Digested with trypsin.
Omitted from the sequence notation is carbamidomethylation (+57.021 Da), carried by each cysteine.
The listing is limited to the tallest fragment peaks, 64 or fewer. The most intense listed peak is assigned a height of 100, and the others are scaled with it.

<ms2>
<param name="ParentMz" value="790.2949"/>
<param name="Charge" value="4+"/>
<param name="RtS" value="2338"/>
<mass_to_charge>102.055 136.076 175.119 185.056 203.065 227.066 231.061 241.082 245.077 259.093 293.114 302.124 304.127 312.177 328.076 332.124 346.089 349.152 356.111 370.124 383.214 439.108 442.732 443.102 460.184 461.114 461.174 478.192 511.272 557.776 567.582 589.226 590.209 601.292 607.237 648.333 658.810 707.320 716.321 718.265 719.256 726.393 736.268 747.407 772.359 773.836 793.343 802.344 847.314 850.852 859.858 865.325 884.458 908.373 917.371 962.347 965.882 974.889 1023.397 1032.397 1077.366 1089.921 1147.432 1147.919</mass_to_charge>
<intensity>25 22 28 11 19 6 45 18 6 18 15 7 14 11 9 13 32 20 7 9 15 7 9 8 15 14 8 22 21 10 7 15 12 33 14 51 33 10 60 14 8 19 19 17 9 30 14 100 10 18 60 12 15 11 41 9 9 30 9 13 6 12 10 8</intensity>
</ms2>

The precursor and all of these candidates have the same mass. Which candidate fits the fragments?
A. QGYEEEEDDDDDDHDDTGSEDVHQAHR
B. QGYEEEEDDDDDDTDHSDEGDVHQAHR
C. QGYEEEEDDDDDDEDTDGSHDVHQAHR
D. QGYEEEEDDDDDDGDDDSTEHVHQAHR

D
Matches among the b and y ions: 18 for A, 18 for B, 18 for C and 25 for D.

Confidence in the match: 99%
Matched peaks: y1 at 175.119; y2 at 312.177; y3 at 383.214; y4 at 511.272; y5 at 648.333; y6 at 747.407; y7 at 884.458; y7^2 at 442.732; y9^2 at 557.776; y10^2 at 601.292; y11^2 at 658.810; y12^2 at 716.321; y13^2 at 773.836; y14^2 at 802.344; y15^2 at 859.858; y16^2 at 917.371; y17^2 at 974.889; y18^2 at 1032.397; y19^2 at 1089.921; y20^2 at 1147.432; b3 at 349.152; b4 at 478.192; b5 at 607.237; b6 at 736.268; b7 at 865.325; y12-H2O^2 at 707.320; y14-H2O^2 at 793.343; y15-H2O^2 at 850.852; y16-H2O^2 at 908.373; y17-H2O^2 at 965.882; y18-H2O^2 at 1023.397; b3-NH3 at 332.124; b4-H2O at 460.184; b4-NH3 at 461.174; b5-H2O at 589.226; b5-NH3 at 590.209; b6-H2O at 718.265; b6-NH3 at 719.256; b7-H2O at 847.314; b8-H2O at 962.347; b9-H2O at 1077.366; int(DS-H2O) at 185.056; int(DS) at 203.065; int(ED-H2O) at 227.066; int(DD) at 231.061; int(EE-H2O) at 241.082; int(ED) at 245.077; int(EE) at 259.093; int(YE) at 293.114; int(DDD) at 346.089; int(DDDD) at 461.114; immonium E at 102.055; immonium Y at 136.076